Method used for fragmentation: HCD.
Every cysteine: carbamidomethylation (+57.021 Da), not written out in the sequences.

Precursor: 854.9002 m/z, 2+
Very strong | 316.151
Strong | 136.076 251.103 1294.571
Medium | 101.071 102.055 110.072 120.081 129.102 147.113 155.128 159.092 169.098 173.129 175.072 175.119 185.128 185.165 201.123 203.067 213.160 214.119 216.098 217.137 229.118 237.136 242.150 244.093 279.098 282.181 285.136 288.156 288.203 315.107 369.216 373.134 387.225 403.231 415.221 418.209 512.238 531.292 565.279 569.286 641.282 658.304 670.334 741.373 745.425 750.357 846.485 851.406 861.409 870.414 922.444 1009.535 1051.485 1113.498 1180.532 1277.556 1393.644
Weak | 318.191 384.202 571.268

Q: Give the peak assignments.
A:
418.21: y3 +HVY
565.28: y4 +F
750.36: y6 +GQ
851.41: y7 +T
922.44: y8 +A
1051.49: y9 +E
1180.53: y10 +E
1294.57: y11 +N
1393.64: y12 +V
203.07: b2 +SD
316.15: b3 +L
415.22: b4 +V
658.30: b6 +NE
1277.56: y11-NH3
512.24: b5-NH3
641.28: b6-NH3
175.07: a2
288.16: a3
387.23: a4
185.17: int LV-CO
201.12: int DL-CO
213.16: int LV
214.12: int VN
216.10: int NE-CO
229.12: int DL
237.14: int HV
244.09: int NE
285.14: int FH
373.13: int NEE
384.20: int FHV
101.07: imm Q
102.06: imm E
110.07: imm H
120.08: imm F
136.08: imm Y

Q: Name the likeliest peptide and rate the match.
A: SDLVNEEATGQFHVY (confidence 99%)

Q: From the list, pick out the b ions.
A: b2, b3, b4 and b6.

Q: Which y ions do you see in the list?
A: y3, y4, y6, y7, y8, y9, y10, y11 and y12.